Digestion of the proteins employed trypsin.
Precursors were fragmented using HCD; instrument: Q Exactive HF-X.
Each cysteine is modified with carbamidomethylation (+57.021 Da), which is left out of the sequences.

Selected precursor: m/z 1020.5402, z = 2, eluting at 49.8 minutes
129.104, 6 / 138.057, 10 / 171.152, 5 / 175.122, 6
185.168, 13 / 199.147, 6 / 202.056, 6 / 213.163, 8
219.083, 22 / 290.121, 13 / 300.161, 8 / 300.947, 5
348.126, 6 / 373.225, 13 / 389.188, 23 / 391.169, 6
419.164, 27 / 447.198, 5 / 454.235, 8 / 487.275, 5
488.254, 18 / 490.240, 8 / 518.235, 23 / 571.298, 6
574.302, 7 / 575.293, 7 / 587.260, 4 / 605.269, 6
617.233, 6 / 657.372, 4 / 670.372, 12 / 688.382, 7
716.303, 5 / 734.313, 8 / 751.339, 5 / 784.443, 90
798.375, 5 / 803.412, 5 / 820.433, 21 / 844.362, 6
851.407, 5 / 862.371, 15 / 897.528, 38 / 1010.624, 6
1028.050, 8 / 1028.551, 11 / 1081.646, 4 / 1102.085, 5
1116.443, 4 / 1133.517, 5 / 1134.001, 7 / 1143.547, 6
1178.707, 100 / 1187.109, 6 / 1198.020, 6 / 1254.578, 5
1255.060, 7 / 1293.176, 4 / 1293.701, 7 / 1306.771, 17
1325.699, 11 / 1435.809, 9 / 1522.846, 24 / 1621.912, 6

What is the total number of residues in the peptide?
Residue count: 19.

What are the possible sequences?
AM(ox)AEVSEQPAIIPLSNPTR
Est. probability: 0.99
Lower-ranked matches: none found

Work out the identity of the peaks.
y1: 175.122
y3: 373.225
y4: 487.275
y5: 574.302
y7: 784.443
y8: 897.528
y9: 1010.624
y10: 1081.646
y11: 1178.707
y12: 1306.771
y13: 1435.809
y14: 1522.846
y15: 1621.912
b2: 219.083
b3: 290.121
b4: 419.164
b5: 518.235
b6: 605.269
b7: 734.313
b8: 862.371
b11: 1143.547
b5-64: 454.235
b6-18: 587.260
b7-18: 716.303
b8-64: 798.375
b8-18: 844.362
a4: 391.169
a5: 490.240
int. AEV: 300.161
int. M(ox)AE: 348.126
int. M(ox)AEV: 447.198